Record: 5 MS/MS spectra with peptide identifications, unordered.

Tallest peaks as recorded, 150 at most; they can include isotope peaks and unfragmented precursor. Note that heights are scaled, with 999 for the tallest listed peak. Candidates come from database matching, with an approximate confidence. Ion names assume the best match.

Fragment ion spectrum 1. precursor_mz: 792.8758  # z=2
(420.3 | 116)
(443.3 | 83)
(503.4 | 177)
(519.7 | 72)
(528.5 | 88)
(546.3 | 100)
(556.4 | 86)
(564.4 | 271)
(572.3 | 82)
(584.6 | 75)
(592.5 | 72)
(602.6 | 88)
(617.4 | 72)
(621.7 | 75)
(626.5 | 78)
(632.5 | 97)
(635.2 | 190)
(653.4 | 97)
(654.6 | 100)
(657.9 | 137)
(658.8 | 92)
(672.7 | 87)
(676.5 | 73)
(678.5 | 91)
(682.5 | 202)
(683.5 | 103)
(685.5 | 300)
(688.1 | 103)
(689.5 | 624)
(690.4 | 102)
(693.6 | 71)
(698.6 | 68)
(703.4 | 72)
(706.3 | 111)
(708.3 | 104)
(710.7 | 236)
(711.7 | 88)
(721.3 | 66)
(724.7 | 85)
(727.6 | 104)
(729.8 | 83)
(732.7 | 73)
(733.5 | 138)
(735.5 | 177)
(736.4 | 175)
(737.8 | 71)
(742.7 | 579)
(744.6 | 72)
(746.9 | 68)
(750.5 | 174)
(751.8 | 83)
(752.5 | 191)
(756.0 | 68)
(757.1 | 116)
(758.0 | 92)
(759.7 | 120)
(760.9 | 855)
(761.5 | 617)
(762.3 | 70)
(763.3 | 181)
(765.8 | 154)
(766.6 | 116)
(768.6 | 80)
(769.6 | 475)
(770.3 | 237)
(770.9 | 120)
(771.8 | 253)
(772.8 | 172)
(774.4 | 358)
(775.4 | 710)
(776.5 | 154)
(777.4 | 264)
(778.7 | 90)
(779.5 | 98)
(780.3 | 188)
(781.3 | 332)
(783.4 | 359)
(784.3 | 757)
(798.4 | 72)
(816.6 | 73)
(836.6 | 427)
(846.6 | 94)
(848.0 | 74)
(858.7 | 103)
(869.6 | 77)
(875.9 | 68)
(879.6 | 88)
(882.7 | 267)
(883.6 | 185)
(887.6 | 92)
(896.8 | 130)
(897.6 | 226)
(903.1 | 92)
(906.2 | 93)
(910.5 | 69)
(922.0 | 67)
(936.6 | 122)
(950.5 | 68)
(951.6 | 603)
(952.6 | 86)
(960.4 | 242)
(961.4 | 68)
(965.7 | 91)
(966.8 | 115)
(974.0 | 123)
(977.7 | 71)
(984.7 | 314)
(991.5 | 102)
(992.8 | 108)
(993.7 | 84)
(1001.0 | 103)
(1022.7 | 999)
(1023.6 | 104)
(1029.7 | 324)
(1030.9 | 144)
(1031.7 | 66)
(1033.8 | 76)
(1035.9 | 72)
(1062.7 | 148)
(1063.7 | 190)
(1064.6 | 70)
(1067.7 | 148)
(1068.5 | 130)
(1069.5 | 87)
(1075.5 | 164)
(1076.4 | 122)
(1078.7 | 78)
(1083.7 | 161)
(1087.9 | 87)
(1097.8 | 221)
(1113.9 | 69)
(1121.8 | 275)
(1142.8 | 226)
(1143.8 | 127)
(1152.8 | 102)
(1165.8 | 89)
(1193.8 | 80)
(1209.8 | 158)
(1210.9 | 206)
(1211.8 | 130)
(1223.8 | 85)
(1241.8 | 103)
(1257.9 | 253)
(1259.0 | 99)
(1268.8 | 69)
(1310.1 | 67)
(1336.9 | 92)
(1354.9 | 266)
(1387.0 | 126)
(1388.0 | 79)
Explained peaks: 420.3: y4 | 682.5: y6 +YV | 769.6: y7 +S | 882.7: y8 +L | 1029.7: y9 +M[Oxidation] | 1142.8: y10 +L | 1257.9: y11 +D | 1387.0: y12 +E | 742.7: y13²⁺ +P | 443.3: b4 | 556.4: b5 +L | 703.4: b6 +M[Oxidation] | 816.6: b7 +L | 1165.8: b10 +SYV | 685.5: b6-H2O | 798.4: b7-H2O | 528.5: a5 | 784.3: precursor-H2O²⁺ | 683.5: y6+i | 883.6: y8+i | 1030.9: y9+i | 1143.8: y10+i | 1259.0: y11+i | 1388.0: y12+i
Peptide call: TPEDLM[Oxidation]LSYVSGEK
Reliability: strong
Modified residues: oxidation on M6
Precursor error: -1.2 ppm

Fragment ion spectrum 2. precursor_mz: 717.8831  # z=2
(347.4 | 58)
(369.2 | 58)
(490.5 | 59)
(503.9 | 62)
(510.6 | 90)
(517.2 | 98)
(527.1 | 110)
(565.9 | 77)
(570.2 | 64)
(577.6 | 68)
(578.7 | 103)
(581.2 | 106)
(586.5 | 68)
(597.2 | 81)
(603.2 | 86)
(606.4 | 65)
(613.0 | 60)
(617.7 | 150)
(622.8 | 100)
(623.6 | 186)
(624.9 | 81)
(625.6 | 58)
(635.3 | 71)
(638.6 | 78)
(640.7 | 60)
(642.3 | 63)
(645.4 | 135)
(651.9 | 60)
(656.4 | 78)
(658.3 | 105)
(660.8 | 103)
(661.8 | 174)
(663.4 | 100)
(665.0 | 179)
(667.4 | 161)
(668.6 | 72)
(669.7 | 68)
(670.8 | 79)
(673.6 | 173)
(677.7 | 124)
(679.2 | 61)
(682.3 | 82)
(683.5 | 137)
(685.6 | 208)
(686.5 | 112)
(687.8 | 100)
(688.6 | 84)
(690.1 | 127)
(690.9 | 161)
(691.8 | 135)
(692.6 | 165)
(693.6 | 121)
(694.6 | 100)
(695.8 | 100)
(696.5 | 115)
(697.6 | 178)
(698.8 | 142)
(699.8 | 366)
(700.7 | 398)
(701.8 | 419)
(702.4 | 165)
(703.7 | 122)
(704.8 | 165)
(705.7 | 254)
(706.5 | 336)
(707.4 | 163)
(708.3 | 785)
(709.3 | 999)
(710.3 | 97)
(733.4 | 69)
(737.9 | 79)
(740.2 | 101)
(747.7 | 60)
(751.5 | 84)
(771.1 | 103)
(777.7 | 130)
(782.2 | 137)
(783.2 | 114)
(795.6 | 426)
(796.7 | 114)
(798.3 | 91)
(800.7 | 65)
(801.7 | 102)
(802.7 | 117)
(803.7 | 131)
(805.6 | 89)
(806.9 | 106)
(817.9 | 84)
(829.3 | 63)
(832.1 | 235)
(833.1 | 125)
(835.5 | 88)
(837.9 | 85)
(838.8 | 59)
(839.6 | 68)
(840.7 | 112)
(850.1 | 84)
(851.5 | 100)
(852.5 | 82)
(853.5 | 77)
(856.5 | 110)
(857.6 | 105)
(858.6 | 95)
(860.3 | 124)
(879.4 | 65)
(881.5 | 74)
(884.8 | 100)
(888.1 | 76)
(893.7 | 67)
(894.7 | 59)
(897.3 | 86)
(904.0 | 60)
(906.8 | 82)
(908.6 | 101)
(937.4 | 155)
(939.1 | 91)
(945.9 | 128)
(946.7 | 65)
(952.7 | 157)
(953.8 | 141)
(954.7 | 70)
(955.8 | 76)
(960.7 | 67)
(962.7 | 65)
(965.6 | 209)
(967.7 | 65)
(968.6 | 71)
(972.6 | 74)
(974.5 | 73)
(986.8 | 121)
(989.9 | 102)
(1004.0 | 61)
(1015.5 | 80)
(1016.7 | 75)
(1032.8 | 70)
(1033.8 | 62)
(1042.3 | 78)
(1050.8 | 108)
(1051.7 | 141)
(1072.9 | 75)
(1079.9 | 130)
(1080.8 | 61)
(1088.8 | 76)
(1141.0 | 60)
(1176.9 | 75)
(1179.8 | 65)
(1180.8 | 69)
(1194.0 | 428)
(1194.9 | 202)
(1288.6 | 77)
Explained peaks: 347.4: y3 +ISK | 708.3: y6 +FDV | 795.6: y7 +S | 908.6: y8 +L | 965.6: y9 +G | 1079.9: y10 +N | 1194.0: y11 +N | 1088.8: b10 | 1288.6: b12 +IS | 856.5: b8-H2O | 972.6: b9-NH3 | 709.3: precursor-H2O²⁺ | 796.7: y7+i | 1080.8: y10+i | 1194.9: y11+i
Peptide call: LQNNGLSFDVISK
Reliability: very strong
Modified residues: none
Precursor error: +0.1 ppm

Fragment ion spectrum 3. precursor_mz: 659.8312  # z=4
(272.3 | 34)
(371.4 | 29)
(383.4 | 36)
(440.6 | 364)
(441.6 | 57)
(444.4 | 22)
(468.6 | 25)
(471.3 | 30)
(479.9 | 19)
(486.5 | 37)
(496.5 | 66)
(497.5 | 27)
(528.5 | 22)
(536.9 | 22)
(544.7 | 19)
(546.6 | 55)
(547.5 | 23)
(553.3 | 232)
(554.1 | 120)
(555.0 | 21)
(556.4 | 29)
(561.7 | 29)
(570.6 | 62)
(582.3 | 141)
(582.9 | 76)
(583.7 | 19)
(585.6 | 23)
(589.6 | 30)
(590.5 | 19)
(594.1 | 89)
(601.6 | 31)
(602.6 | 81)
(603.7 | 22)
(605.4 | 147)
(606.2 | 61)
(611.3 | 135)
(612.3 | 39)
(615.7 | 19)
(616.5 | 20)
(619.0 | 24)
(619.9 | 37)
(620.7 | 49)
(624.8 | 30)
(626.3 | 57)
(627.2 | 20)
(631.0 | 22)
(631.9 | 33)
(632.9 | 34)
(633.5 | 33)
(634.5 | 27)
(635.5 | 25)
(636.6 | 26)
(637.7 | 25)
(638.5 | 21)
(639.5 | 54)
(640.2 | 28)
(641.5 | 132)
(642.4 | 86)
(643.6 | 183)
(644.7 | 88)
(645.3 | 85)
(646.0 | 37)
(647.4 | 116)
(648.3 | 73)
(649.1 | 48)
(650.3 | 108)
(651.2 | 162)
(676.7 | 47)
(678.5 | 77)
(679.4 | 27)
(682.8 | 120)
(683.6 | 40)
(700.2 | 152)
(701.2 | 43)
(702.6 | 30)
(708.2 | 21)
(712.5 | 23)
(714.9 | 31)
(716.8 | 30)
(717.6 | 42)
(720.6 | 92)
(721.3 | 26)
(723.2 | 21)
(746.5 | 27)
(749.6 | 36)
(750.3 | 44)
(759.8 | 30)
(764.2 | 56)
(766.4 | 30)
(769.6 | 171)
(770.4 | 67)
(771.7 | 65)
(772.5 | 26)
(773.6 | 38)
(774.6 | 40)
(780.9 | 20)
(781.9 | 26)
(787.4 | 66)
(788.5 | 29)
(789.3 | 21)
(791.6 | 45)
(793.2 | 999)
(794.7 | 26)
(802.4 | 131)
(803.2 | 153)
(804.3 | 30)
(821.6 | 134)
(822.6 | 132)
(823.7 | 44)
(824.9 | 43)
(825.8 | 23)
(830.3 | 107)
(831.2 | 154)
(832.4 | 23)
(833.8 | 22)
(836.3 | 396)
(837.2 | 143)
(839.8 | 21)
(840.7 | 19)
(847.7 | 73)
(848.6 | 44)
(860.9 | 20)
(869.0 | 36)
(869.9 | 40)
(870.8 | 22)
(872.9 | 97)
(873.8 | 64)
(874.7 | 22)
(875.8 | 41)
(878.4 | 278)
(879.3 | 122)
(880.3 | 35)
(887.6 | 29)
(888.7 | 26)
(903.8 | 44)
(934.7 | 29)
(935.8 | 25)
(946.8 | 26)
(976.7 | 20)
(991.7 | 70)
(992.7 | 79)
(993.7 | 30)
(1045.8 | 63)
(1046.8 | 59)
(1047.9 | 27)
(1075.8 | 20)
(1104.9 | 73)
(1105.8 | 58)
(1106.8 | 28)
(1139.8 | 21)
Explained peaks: 830.3: y6 | 643.6: y11²⁺ | 766.4: b6 | 821.6: b21³⁺ | 553.3: y4-NH3 | 878.4: y15-H2O²⁺ | 582.3: a5 | 700.2: y12²⁺ or y5-NH3 | 831.2: y14²⁺ or b14-H2O²⁺
Peptide call: FLSM[Oxidation]DRPLYVLVNNAGLM[Oxidation]EHER
Reliability: very strong
Modified residues: oxidation on M4 and oxidation on M18
Precursor error: +2.7 ppm
From protein: Dehydrogenase/reductase SDR family member 12 (SELMODRAFT_270991, D8RNT2)
Location: 116-137
Taxon: Selaginella moellendorffii

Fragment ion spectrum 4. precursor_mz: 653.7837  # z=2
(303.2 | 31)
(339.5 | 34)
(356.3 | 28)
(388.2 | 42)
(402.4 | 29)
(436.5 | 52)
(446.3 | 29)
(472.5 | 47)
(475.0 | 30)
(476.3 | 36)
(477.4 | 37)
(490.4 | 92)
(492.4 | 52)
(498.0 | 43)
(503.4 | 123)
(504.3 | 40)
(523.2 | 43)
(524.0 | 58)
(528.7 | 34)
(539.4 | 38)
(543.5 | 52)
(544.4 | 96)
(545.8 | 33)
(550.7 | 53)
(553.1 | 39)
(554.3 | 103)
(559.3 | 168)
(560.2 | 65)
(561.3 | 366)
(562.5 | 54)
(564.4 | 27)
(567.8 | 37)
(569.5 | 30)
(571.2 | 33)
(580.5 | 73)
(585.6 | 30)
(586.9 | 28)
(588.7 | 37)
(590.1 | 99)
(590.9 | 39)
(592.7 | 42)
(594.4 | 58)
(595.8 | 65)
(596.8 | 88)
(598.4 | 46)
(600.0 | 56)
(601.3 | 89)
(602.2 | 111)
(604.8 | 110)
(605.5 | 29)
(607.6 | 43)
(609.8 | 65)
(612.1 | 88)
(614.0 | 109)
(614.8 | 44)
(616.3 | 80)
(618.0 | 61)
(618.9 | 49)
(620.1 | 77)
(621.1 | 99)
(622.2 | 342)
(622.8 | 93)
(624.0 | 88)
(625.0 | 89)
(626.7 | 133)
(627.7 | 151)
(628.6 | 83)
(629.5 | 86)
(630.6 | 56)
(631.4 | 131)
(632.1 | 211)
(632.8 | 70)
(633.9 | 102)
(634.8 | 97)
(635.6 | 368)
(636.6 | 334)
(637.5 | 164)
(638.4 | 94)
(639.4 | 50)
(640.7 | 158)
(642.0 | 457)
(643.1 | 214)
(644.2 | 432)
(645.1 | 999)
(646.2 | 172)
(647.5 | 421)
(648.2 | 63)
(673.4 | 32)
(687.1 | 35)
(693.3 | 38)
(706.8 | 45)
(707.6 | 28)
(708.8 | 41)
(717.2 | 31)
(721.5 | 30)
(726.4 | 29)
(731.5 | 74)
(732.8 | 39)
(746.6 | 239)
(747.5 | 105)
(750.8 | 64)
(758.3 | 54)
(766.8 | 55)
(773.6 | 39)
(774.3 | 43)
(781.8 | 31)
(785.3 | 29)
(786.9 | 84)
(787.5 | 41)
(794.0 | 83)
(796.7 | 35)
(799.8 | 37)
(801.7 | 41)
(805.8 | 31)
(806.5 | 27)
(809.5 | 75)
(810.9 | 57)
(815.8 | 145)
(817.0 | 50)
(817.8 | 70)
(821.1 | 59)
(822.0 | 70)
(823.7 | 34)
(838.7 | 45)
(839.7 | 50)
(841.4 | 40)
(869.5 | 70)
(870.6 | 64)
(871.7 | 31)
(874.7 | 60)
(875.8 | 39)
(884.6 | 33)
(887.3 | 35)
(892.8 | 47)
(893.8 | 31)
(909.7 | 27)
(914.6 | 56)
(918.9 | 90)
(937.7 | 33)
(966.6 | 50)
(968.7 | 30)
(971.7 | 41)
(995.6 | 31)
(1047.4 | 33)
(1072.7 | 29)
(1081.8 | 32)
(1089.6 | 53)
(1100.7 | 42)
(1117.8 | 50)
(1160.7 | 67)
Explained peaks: 647.5: y7 | 746.6: y8 +V | 874.7: y10 +GA | 559.3: y12²⁺ +EN | 490.4: b4 | 561.3: b5 +A | 1089.6: b11 | 544.4: b5-NH3 | 645.1: precursor-H2O²⁺ | 747.5: y8+i | 875.8: y10+i
Peptide call: [Acetyl]-M[Oxidation]ENGAVGDDAAAK
Reliability: very strong
Modified residues: acetylation on the N-terminus and oxidation on M1
Precursor error: +1.6 ppm
From protein: La protein 1 (SELMODRAFT_168828, D8R7Q6)
Location: 1-13
Taxon: Selaginella moellendorffii

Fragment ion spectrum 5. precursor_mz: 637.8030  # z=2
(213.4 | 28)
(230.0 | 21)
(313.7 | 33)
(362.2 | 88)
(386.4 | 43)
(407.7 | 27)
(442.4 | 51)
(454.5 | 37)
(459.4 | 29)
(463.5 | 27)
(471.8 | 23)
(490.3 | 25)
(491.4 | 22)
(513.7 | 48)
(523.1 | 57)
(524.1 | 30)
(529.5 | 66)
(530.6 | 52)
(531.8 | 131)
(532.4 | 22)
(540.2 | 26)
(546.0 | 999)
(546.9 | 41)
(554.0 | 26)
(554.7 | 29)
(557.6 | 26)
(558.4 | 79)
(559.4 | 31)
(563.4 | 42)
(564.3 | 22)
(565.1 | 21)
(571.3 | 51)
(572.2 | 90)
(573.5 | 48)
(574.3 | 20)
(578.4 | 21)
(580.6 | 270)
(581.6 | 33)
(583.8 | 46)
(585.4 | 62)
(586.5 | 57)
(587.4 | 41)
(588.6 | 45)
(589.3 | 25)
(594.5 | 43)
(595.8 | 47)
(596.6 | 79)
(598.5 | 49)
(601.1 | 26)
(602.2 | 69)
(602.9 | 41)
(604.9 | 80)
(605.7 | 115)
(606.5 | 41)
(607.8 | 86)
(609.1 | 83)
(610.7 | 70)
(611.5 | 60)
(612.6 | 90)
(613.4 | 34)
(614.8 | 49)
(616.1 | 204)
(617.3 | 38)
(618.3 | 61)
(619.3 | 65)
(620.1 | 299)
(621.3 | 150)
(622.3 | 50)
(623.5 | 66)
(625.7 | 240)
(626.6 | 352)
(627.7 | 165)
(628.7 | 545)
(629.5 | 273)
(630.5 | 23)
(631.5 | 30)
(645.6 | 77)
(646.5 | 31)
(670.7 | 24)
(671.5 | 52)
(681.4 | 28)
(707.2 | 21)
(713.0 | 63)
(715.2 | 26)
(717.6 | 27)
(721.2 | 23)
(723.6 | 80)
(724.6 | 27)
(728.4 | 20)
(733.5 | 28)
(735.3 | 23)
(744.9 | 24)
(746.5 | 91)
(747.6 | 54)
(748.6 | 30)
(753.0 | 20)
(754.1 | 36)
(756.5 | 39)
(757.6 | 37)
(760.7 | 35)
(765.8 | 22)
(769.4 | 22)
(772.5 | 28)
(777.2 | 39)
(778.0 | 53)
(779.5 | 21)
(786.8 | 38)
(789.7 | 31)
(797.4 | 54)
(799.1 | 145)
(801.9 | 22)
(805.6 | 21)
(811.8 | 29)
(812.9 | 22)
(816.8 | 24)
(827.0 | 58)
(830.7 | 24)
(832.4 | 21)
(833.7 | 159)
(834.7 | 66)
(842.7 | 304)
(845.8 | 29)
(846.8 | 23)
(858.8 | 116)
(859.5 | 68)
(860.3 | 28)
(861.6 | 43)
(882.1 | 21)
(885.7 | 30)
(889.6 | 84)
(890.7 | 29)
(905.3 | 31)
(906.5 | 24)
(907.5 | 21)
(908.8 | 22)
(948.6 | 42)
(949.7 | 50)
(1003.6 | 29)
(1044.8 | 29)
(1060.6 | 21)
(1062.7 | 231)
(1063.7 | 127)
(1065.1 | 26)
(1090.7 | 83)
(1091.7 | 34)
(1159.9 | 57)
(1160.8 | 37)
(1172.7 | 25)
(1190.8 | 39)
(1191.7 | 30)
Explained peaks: 386.4: y3 +NRP | 558.4: y5 +GD | 746.5: y7 +TS | 833.7: y8 +S | 948.6: y9 +D | 1062.7: y10 +N | 531.8: y10²⁺ | 213.4: b2 +LV | 442.4: b4 +ND | 529.5: b5 +S | 717.6: b7 +TS | 889.6: b9 +GD | 1003.6: b10 +N | 580.6: b11²⁺ +R | 612.6: b6-H2O | 756.5: b8-H2O | 628.7: precursor-H2O²⁺ | 559.4: y5+i | 747.6: y7+i | 834.7: y8+i | 890.7: b9+i | 1063.7: y10+i
Peptide call: LVNDSTSGDNRP
Reliability: very strong
Modified residues: none
Precursor error: +1.2 ppm

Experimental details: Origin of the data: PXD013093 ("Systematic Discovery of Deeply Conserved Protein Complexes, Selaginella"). Taxon: Selaginella moellendorffii. Cleaved with trypsin. Spectrometer: Orbitrap Fusion Lumos. The fragment scans are low resolution (about ±0.5 m/z).